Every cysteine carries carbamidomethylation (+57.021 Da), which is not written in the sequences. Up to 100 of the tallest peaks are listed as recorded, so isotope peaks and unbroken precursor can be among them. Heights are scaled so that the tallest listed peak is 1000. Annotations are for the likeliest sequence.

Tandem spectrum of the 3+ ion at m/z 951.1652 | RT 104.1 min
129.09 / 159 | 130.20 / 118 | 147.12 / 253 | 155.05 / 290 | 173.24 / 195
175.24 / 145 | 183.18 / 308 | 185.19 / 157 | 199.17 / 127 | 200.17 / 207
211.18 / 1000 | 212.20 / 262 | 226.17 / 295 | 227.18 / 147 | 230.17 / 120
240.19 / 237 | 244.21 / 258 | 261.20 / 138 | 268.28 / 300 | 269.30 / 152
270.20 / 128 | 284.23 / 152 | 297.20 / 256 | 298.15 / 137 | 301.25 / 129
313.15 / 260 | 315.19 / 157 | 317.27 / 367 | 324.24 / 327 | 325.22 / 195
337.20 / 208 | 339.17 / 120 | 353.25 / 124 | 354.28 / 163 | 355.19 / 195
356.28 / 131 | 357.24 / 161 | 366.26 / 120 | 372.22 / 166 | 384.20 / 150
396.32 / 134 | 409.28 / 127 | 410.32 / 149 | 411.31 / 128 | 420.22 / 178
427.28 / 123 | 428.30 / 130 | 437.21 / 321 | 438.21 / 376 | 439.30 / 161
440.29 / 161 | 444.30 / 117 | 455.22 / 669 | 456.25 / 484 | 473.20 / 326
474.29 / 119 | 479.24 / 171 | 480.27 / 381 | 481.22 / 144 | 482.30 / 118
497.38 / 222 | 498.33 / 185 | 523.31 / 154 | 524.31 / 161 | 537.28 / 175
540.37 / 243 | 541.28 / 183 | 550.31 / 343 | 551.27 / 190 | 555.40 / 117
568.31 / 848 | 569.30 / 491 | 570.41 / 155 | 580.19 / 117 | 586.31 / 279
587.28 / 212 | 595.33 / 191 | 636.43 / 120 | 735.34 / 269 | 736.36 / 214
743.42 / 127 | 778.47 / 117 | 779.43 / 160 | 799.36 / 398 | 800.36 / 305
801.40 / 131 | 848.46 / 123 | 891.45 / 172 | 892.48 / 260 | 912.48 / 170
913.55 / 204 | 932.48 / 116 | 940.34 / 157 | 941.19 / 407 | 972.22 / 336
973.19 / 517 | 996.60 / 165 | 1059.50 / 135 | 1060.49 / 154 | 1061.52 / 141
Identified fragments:
147.12 → y1
317.27 → y3
480.27 → y4
595.33 → y5
799.36 → y7
912.48 → y8
1059.50 → y9
972.22 → y18^2+
244.21 → b3
315.19 → b4
372.22 → b5
473.20 → b6
586.31 → b7
129.09 → y1-H2O
297.20 → b4-H2O
568.31 → b7-H2O
778.47 → b9-H2O
474.29 → b6 13C
481.22 → y4 13C
Sequence: AATAGTIPLIPGISTVSELM(ox)LGM(ox)DYGLK
Conf.: 99%
Also possible: none
Modified residues: oxidation on M20 and oxidation on M23
Molecular formula: C126H211N29O41S2
Mass error: -0.7 ppm
Explained intensity: 23%
Bond coverage: 13 of 27
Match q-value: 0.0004
Neutral mass: 2850.474 Da

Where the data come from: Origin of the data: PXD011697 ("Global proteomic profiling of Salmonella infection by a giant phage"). Sample conditions: organism: Salmonella enterica serovar Typhimurium; material: cells; medium: M9CA medium with glucose. The protein sample was treated with trypsin for digestion. Acquired on Orbitrap Fusion Lumos. Fragments were measured at unit resolution, so match them within 0.5 m/z.